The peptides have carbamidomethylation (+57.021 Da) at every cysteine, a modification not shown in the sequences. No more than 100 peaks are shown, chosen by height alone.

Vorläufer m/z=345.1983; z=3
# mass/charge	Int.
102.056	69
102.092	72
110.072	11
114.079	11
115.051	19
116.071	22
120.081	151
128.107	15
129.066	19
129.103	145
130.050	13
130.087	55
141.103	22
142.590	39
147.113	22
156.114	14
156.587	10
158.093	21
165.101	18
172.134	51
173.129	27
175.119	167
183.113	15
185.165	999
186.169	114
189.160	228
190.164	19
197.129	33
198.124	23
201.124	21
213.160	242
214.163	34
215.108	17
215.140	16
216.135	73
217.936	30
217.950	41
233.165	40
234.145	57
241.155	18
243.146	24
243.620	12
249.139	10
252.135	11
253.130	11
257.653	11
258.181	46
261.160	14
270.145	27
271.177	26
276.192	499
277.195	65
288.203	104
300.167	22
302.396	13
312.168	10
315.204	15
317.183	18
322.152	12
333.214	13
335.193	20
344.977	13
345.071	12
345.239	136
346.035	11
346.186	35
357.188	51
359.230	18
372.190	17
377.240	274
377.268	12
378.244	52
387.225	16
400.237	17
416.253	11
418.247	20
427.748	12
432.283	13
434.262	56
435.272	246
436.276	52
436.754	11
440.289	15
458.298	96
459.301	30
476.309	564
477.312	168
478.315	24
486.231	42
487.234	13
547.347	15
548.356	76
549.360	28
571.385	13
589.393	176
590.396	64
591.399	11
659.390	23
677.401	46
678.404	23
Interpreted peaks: [(102.056, "imm E"), (120.081, "imm F"), (158.093, "y(1)-NH3"), (175.119, "y(1)"), (243.620, "b(3)++"), (271.177, "y(2)-NH3"), (288.203, "y(2)"), (357.188, "b(2)"), (418.247, "y(3)-NH3"), (435.272, "y(3)"), (436.276, "y(3) iso1"), (486.231, "b(3)"), (487.234, "b(3) iso1"), (548.356, "y(4)"), (549.360, "y(4) iso1"), (659.390, "y(5)-H2O"), (677.401, "y(5)"), (678.404, "y(5) iso1")]
Best hit: NK[GG]EIFLR [99%]
PTMs: a diglycine remnant of ubiquitin on K2; Formula: C46H76N14O13; Calculated monoisotopic mass: 1032.5716 Da; Mass error: +1.4 ppm; Measured neutral mass: 1032.573 Da; Order not shown by the fragments: N1-K2

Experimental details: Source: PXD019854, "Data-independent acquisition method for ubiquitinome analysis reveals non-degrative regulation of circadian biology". The sample originates from Homo sapiens. The study develops a data-independent acquisition workflow for antibody-enriched diGly (ubiquitin remnant) peptides and applies it to TNF signaling and the circadian ubiquitinome in human cell lines. Experimental condition: strain: U2OS; material: cells; treatment: MG132 (proteasome inhibitor); dose: 10 µM; time: 4 h; medium: DMEM with 10% fetal bovine serum; extract: diGly (K-ε-GG) antibody enrichment; fraction: pool P1. Proteins were proteolysed with trypsin. These are HCD spectra acquired on Q Exactive.